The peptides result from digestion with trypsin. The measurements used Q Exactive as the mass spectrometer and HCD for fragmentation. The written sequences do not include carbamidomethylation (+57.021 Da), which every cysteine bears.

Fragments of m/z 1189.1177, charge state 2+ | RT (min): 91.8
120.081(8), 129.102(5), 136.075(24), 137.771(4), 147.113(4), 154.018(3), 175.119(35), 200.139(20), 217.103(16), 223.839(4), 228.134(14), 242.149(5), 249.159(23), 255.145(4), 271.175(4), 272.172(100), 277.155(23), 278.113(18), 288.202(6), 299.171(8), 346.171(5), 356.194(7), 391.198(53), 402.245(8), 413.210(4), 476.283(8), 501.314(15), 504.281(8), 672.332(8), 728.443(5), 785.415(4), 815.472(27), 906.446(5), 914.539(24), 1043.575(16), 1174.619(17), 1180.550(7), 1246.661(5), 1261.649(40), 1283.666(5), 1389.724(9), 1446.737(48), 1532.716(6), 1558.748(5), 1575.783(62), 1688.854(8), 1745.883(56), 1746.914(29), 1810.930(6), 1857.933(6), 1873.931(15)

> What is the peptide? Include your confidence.
LYNIQGIEGQSMEVSNIVNIR
Confidence: near certain

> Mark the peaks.
  175.119 y1
  288.202 y2
  402.245 y3
  501.314 y4
  728.443 y6
  815.472 y7
  914.539 y8
  1043.575 y9
  1174.619 y10
  1261.649 y11
  1389.724 y12
  1446.737 y13
  1575.783 y14
  1688.854 y15
  1745.883 y16
  1873.931 y17
  277.155 b2
  391.198 b3
  504.281 b4
  271.175 y2-NH3
  1558.748 y14-NH3
  672.332 b6-NH3
  785.415 b7-NH3
  249.159 a2
  476.283 a4
  200.139 internal NI-CO
  228.134 internal NI
  242.149 internal IQ
  278.113 internal YN
  299.171 internal IQG
  356.194 internal NIQ
  136.075 imm(Y)

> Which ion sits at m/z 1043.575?
The signal at m/z 1043.575 is annotated y9: the last 9 residues (EVSNIVNIR), charge 1+.

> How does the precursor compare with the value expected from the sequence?
Calculated m/z: 1189.1126; error: +4.2 ppm.

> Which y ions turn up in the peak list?
y1, y2, y3, y4, y6, y7, y8, y9, y10, y11, y12, y13, y14, y15, y16 and y17.